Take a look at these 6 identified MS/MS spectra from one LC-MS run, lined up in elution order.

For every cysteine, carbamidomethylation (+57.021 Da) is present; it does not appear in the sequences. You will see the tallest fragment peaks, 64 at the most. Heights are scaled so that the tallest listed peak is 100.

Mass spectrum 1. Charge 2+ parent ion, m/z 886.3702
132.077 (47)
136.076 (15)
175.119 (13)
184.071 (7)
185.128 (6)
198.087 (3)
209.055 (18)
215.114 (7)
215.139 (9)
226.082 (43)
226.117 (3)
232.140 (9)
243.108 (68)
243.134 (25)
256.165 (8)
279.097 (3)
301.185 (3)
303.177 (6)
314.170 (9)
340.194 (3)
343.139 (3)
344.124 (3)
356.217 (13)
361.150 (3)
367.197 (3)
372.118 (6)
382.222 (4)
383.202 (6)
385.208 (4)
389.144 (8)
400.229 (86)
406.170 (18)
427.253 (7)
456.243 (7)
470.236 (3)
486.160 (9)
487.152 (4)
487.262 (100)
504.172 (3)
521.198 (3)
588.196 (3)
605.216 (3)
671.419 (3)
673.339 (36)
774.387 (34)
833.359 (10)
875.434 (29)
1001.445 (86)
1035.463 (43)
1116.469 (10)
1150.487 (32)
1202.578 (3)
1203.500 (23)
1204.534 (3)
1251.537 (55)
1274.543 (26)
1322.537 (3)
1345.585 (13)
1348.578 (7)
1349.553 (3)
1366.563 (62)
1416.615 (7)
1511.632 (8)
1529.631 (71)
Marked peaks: 136.076 Y immonium, 175.119 y1, 215.114 a2, 226.082 b2-NH3, 226.117 internal PAG, 232.140 y2, 243.108 b2, 279.097 internal YD, 303.177 y3, 382.222 y4-H2O, 383.202 y4-NH3, 389.144 b3-NH3, 400.229 y4, 406.170 b3, 470.236 y5-NH3, 487.262 y5, 504.172 b4-NH3, 521.198 b4, 605.216 b5-NH3, 673.339 y6, 774.387 y7, 875.434 y8, 1035.463 y9, 1150.487 y10, 1251.537 y11, 1366.563 y12, 1529.631 y13
Plausible peptides:
- NQYDTDCTTWSPAGR	high, 99%
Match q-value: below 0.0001 | Neutral mass: 1770.726 Da

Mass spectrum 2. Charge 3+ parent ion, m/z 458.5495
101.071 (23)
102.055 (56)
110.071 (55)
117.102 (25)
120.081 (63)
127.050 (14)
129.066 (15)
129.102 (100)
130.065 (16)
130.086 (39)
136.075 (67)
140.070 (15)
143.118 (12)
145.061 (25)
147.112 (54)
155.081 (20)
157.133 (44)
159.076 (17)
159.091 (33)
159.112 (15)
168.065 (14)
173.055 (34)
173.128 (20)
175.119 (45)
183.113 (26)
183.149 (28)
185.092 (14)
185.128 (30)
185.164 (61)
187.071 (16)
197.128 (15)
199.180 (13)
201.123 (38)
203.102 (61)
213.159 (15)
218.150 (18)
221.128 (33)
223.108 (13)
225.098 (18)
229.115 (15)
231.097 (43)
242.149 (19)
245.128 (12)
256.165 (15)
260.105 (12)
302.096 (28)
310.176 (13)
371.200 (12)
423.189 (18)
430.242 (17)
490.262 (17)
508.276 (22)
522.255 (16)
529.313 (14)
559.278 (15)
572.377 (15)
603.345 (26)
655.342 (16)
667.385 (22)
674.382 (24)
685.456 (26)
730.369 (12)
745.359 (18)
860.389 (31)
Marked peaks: 102.055 E immonium, 110.071 H immonium, 129.102 y1-H2O, 130.086 y1-NH3, 145.061 a2, 147.112 y1, 159.091 W immonium, 173.055 b2, 302.096 b3, 371.200 y3, 559.278 y5, 745.359 y6, 860.389 y7
Plausible peptides:
- DGEVIDWTSHSK	high, 99%
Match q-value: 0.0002 | Protein's organism: Phaeocystis antarctica | Neutral mass: 1372.627 Da

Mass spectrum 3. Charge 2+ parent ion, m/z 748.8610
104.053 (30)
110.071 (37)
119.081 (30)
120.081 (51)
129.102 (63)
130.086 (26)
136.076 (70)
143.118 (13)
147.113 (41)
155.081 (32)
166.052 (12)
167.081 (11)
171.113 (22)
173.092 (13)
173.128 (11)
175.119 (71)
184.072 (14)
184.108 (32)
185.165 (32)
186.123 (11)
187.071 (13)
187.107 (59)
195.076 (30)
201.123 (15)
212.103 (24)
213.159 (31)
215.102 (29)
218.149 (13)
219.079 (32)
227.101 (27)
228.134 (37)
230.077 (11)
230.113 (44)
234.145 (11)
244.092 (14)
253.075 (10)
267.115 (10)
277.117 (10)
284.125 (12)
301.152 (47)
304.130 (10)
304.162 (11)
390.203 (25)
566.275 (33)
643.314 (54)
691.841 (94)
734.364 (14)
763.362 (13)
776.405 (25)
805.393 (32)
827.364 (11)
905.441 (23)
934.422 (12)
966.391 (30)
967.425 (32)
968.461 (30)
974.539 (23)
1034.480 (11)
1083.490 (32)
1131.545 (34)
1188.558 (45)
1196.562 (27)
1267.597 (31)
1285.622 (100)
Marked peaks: 104.053 M immonium, 175.119 y1, 184.108 a2, 195.076 b2-NH3, 212.103 b2, 284.125 internal GPE, 566.275 y10++, 643.314 y12++, 691.841 y13++, 776.405 y7, 905.441 y8, 1034.480 y9, 1131.545 y10, 1188.558 y11, 1267.597 y12-H2O, 1285.622 y12
Plausible peptides:
- NPPGPEEMQALASR	high, 99%
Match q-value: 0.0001 | Neutral mass: 1495.707 Da

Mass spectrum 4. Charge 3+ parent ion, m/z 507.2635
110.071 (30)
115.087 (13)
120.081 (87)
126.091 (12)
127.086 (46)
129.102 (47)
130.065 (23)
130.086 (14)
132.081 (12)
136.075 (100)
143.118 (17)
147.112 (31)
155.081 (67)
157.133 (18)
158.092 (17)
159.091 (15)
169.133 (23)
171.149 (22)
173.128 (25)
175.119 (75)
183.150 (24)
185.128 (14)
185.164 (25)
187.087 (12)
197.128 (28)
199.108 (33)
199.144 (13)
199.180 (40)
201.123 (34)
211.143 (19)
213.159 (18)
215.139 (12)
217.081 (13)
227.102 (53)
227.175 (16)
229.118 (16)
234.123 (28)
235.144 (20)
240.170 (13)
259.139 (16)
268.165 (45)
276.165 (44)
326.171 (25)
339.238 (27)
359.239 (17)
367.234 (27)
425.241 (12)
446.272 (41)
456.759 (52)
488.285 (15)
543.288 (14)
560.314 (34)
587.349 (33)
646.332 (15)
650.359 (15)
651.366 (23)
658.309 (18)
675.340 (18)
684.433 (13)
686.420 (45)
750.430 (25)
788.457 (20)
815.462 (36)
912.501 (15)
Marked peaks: 127.086 a2, 136.075 Y immonium, 155.081 b2, 158.092 y1-NH3, 175.119 y1, 240.170 a3, 259.139 y2-NH3, 268.165 b3, 276.165 y2, 339.238 a4, 367.234 b4, 446.272 y4, 543.288 y5-NH3, 560.314 y5, 658.309 y6-NH3, 675.340 y6
Plausible peptides:
- GPLVVYDTDNGITR	high, 99%
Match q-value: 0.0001 | Protein's organism: Phaeocystis antarctica | Neutral mass: 1518.769 Da

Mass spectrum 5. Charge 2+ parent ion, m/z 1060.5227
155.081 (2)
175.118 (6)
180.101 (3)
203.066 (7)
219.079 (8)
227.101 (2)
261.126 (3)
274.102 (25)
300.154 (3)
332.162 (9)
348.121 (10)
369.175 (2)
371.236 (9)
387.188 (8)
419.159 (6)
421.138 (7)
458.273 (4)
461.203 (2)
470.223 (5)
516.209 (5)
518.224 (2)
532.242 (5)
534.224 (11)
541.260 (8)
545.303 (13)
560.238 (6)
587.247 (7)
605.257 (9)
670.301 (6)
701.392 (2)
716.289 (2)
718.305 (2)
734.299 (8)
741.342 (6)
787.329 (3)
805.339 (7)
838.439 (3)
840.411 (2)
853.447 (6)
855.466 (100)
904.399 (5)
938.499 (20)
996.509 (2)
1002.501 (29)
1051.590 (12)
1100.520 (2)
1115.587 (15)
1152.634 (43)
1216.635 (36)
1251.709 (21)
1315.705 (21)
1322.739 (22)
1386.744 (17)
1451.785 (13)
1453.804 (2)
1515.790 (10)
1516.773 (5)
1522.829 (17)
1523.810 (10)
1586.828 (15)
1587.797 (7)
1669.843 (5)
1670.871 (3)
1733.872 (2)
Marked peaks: 155.081 internal PG, 175.118 y1, 203.066 b2, 219.079 internal M[Oxidation]A, 261.126 internal LM[Oxidation], 274.102 b3, 300.154 internal DAL, 332.162 internal ALM[Oxidation], 348.121 internal M[Oxidation]AE, 369.175 b4-H2O, 371.236 y3, 387.188 b4, 419.159 internal M[Oxidation]AEA, 458.273 y4, 461.203 internal LM[Oxidation]AE, 470.223 b5-CH4SO, 516.209 b5-H2O, 534.224 b5, 541.260 b6-CH4SO, 545.303 y5, 587.247 b6-H2O, 605.257 b6, 670.301 b7-CH4SO, 701.392 y7, 716.289 b7-H2O, 734.299 b7, 741.342 b8-CH4SO, 787.329 b8-H2O, 805.339 b8, 838.439 y9-NH3, 840.411 b9-CH4SO, 855.466 y9, 904.399 b9, 938.499 y10-CH4SO, 1002.501 y10, 1051.590 y11-CH4SO, 1100.520 b11-H2O, 1115.587 y11, 1152.634 y12-CH4SO, 1216.635 y12, 1251.709 y13-CH4SO, 1315.705 y13, 1322.739 y14-CH4SO, 1386.744 y14, 1451.785 y15-CH4SO, 1515.790 y15, 1522.829 y16-CH4SO, 1586.828 y16, 1733.872 y17
Plausible peptides:
- SDALM[Oxidation]AEAVTLM[Oxidation]PGGVSSPVR	high, 99%
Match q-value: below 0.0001 | Protein's organism: Phaeocystis antarctica | Neutral mass: 2119.031 Da

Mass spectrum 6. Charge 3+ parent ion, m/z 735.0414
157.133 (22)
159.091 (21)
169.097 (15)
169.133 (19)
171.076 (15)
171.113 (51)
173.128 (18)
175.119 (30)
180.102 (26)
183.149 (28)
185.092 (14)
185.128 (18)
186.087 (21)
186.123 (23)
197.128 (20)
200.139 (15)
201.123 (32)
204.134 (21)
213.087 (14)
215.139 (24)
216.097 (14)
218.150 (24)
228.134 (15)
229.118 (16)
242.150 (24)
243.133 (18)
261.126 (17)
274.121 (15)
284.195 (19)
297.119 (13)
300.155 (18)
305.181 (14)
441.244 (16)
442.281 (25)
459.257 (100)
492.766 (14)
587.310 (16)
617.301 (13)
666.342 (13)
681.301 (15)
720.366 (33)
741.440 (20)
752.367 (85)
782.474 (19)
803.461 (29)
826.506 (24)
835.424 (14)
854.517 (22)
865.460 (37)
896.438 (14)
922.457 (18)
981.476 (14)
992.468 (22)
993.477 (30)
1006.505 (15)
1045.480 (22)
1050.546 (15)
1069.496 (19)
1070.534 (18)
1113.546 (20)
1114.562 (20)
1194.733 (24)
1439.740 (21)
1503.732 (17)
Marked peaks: 171.113 b2, 186.123 y2-H2O, 204.134 y2, 216.097 internal GTG, 284.195 b3, 300.155 internal GLE, 305.181 y3, 441.244 y5-H2O, 459.257 y5, 587.310 y7, 720.366 y15-CH4SO++, 752.367 y15++, 835.424 y9, 922.457 y10, 1069.496 y11, 1503.732 y15
Plausible peptides:
- LGLETSVPSLHM[Oxidation]SFTGAPGTGK	fairly high, 90%
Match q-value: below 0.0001 | Protein's organism: Phaeocystis antarctica | Neutral mass: 2202.102 Da

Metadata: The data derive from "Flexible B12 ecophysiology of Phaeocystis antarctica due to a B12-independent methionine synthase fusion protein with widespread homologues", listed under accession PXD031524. Sample: Phaeocystis antarctica. The sample was digested using trypsin. Acquisition was done on Q Exactive.